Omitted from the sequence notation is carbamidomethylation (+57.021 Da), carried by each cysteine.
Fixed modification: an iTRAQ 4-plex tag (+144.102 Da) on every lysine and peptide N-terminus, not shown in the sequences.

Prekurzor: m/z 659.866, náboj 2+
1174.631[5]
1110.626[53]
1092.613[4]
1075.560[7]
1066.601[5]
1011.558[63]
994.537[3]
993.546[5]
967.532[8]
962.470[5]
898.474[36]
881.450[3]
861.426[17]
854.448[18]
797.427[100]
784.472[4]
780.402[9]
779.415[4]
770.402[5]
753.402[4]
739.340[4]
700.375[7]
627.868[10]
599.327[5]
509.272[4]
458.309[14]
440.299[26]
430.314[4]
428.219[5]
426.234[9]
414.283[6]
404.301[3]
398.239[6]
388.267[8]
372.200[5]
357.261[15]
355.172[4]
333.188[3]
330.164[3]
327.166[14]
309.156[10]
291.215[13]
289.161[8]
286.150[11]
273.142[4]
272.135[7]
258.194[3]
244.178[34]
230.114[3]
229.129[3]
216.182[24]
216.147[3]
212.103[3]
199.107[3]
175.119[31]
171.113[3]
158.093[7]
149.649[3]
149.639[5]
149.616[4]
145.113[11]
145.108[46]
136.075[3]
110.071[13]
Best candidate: VLTPTQVM[Oxidation]NR, 98%
Modifications: oxidation on M8 | Theoretical neutral mass: 1317.7197 Da | Matched intensity: 66% | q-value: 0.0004 | Protein match: Phosphatidylethanolamine-binding protein 1 (Pebp1, P70296) | Position in protein: 40-49 | Taxon: Mus musculus | Residues the ladder does not order: P4-Q6, V7-M8
Fragment ions: 175.119: y1+; 289.161: y2+; 861.426: y7+; 962.470: y8+; 1075.560: y9+; 244.178: b1+; 357.261: b2+; 458.309: b3+; 784.472: b6+; 158.093: y1-NH3+; 272.135: y2-NH3+; 372.200: y3-CH4SO+; 599.327: y5-CH4SO+; 700.375: y6-CH4SO+; 797.427: y7-CH4SO+; 898.474: y8-CH4SO+; 1011.558: y9-CH4SO+; 440.299: b3-H2O+; 216.182: a1+; 430.314: a3+; 627.868: prec-CH4SO++; 309.156: int PTQ-H2O; 327.166: int PTQ; 426.234: int PTQV; 145.108: cleaved tag

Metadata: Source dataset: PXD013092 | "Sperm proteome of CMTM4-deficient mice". Origin (species): Mus musculus. Sample details: material: sperm; itraq mix: Cmtm4 knockout and wild type. Cleaved with trypsin. Instrument = Q Exactive.